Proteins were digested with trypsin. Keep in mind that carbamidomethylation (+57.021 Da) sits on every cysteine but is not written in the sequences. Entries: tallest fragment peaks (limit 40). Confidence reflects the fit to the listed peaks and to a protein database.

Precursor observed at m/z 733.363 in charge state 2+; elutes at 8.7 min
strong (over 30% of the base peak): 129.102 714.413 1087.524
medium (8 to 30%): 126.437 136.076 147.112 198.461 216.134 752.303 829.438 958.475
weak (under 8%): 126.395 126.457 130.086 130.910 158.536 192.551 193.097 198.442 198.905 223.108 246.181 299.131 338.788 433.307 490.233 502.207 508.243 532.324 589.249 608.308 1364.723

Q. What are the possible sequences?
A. YSKEEDPGVQSVK, 0.99

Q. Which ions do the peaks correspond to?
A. y7 = 714.413; y1-H2O = 129.102; y10 = 1087.524; b6 = 752.303; y9 = 958.475; y8 = 829.438; int. SK = 216.134; y1 = 147.112; imm(Y) = 136.076; b4-H2O = 490.233; b4 = 508.243; y1-NH3 = 130.086; y11++ = 608.308; a2 = 223.108; y2 = 246.181

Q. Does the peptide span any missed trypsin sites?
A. 1, C-terminal to K3.